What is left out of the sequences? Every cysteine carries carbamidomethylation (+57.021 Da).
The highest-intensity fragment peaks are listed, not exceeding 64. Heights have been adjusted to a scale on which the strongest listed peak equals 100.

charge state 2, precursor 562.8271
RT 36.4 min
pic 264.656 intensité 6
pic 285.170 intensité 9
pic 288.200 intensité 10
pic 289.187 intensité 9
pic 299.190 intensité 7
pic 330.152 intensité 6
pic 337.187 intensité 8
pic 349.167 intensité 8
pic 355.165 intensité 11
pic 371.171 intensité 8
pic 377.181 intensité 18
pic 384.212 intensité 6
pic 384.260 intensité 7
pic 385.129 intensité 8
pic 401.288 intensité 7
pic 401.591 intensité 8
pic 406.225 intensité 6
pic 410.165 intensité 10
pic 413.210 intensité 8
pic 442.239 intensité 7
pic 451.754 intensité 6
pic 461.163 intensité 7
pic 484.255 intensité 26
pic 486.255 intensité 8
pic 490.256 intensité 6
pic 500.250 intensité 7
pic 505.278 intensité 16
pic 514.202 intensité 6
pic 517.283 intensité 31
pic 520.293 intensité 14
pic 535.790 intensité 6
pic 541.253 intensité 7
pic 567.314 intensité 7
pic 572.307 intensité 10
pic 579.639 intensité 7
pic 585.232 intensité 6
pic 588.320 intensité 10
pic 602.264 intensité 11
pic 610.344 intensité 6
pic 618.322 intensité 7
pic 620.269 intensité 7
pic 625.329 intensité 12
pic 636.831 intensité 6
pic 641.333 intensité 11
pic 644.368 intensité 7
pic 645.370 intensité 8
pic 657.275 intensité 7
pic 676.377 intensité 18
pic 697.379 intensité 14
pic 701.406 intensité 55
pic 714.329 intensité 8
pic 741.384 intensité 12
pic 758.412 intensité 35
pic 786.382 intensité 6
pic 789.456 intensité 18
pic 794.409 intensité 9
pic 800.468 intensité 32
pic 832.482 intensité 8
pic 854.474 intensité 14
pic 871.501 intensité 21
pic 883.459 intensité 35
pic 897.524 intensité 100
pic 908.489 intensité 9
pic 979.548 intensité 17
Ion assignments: y3 289.187; y5-NH3 500.250; y5 517.283; y6 588.320; y7 701.406; y8 800.468; y9 897.524
Match: NIPVIAPMAAK
Confidence: 0.99
Formula: C51H89N13O13S | Mass error: -2.4 ppm | Explained intensity: 29% | Bonds covered: 6 of 10 | Protein match: 2-polyprenyl-6-methoxyphenol hydroxylase (CCNA_00106, A0A0H3C4H9) | Position in protein: 143-153 | Neutral mass: 1123.640 Da

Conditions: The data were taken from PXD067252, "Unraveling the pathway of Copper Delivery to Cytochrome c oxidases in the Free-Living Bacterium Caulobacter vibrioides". The sample originates from Caulobacter vibrioides NA1000. Sample details: strain: NA1000; material: whole cells. Peptides were produced with trypsin as the protease. Instrument = timsTOF Pro.